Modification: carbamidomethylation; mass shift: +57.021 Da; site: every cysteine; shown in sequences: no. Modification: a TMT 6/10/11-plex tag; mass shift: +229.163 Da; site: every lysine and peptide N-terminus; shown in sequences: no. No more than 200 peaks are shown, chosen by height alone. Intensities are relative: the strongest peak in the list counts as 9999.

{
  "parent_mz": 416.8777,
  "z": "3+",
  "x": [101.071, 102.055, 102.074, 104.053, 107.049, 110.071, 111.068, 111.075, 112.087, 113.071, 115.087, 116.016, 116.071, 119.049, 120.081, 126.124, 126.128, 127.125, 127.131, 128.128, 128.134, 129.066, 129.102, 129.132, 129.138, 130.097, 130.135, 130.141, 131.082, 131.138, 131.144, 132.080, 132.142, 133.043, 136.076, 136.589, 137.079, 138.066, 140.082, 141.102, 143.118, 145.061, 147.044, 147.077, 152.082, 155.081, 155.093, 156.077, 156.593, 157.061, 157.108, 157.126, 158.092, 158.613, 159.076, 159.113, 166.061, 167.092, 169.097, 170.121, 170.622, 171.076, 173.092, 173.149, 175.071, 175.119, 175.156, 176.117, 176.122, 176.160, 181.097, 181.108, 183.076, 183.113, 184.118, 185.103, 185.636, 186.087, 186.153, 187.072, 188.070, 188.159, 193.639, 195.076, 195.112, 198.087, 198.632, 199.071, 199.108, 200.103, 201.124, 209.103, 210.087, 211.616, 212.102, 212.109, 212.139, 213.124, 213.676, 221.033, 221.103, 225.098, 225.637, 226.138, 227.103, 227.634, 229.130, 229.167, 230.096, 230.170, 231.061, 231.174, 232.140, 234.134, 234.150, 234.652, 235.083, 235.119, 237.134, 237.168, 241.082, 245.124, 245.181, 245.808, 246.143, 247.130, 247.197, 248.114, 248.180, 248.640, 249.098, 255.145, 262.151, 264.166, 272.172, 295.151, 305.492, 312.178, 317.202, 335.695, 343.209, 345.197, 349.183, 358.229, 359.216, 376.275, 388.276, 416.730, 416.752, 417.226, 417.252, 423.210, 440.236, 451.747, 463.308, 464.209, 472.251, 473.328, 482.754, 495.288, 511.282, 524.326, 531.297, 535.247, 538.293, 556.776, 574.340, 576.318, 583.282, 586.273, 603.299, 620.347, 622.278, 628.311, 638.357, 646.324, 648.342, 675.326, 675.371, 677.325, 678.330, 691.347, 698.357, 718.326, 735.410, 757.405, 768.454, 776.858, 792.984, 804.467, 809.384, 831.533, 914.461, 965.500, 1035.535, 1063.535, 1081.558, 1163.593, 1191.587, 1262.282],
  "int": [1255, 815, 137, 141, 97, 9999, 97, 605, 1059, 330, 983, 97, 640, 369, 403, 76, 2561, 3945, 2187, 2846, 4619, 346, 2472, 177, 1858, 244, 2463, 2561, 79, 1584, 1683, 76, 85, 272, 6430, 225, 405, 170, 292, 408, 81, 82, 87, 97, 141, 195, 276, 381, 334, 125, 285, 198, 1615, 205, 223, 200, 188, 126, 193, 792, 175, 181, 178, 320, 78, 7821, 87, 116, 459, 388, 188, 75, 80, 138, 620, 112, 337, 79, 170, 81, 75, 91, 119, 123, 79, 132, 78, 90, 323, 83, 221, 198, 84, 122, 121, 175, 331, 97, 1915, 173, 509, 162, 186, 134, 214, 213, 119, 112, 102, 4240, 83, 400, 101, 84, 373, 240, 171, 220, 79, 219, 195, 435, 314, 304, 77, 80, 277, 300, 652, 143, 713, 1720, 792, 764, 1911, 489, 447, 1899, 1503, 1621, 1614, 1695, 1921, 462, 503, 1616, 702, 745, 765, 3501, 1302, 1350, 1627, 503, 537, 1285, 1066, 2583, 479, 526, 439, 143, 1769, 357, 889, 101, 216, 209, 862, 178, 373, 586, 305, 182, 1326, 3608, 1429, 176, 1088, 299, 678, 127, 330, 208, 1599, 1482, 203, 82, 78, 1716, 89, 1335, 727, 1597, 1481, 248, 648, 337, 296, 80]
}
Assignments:
175.12: y1 +R
312.18: y2 +H
156.59: y2^2
440.24: y3 +Q
603.30: y4 +Y
718.33: y5 +D
317.20: b1 +S
531.30: b3 +VD
646.32: b4 +D
809.38: b5 +Y
157.11: y1-H2O
158.09: y1-NH3
295.15: y2-NH3
423.21: y3-NH3
212.11: y3-NH3^2
586.27: y4-NH3
628.31: b4-H2O
388.28: a2
101.07: Q immonium
110.07: H immonium
112.09: R-NH3 immonium
136.08: Y immonium
230.17: whole tag
126.12: tag reporter
126.13: tag reporter
127.13: tag reporter
127.13: tag reporter
128.13: tag reporter
128.13: tag reporter
129.13: tag reporter
129.14: tag reporter
130.14: tag reporter
130.14: tag reporter
131.14: tag reporter
131.14: tag reporter
102.07: Q immonium M+1
111.08: H immonium M+1
132.14: tag reporter M+1
137.08: Y immonium M+1
176.12: y1 M+1
231.17: whole tag M+1
Proposed peptide: SVDDYQHR
How sure: 98%
Next best: n/a
Mods: only the fixed ones | Formula: C50[13C]4H82N15[15N]O18 | Calculated mass: 1247.6098 Da | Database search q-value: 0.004

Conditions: Material from Homo sapiens was analysed. The sample: material: esophageal biopsy; multiplexed: Barrett's esophagus, paired adjacent normal and non-Barrett's control biopsies. Proteins were cut into peptides with trypsin. Instrument for these spectra: Q Exactive HF-X. Note that fragments of known charge are reported as if singly charged.